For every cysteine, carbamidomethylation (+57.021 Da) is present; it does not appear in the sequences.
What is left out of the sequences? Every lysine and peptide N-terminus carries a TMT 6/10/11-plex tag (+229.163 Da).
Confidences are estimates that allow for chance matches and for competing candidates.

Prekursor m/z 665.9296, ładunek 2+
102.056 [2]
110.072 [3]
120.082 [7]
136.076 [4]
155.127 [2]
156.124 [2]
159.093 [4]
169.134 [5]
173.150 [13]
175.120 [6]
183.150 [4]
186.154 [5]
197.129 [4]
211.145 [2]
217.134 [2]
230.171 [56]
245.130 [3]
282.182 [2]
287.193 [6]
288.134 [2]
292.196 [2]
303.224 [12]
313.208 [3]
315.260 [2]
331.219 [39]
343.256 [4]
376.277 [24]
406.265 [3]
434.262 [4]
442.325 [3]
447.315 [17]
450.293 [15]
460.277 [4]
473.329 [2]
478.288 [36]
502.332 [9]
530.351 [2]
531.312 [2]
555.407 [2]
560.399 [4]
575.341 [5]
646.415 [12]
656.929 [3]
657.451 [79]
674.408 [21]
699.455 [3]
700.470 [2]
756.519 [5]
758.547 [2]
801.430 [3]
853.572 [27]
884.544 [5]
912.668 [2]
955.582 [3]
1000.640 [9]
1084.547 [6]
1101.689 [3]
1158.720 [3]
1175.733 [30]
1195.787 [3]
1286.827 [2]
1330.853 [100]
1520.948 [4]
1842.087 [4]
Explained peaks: [(376.277, "y1 +K"), (447.315, "y2 +A"), (560.399, "y3 +L"), (657.451, "y4 +P"), (756.519, "y5 +V"), (853.572, "y6 +P"), (1000.640, "y7 +F"), (331.219, "b1 +T"), (478.288, "b2 +F"), (575.341, "b3 +P"), (674.408, "b4 +V"), (884.544, "b6 +PL"), (955.582, "b7 +A"), (460.277, "b2-H2O"), (303.224, "a1"), (450.293, "a2"), (646.415, "a4"), (656.929, "precursor-H2O++"), (1330.853, "precursor"), (169.134, "internal PV-CO"), (183.150, "internal PL-CO"), (197.129, "internal PV"), (211.145, "internal PL"), (217.134, "internal FP-CO"), (245.130, "internal FP"), (282.182, "internal PLA"), (120.082, "imm. F"), (230.171, "intact tag")]
Top hit: TFPVPLAK
Assignment confidence: almost certain, 99%
Modifications: only the fixed ones; Formula: C59[13C]8H109N11[15N]2O14; Explained intensity: 77%; Protein match: DUF2950 domain-containing protein (H16_B2075, Q0JZG7); Taxon: Cupriavidus necator

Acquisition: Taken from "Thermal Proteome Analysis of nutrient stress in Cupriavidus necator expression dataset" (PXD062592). Species sampled: Cupriavidus necator H16. Experimental condition: strain: H16; material: cells. Proteins were digested with trypsin. For these measurements the instrument was Q Exactive. Charge deconvolution was applied to those fragments whose charge was readable.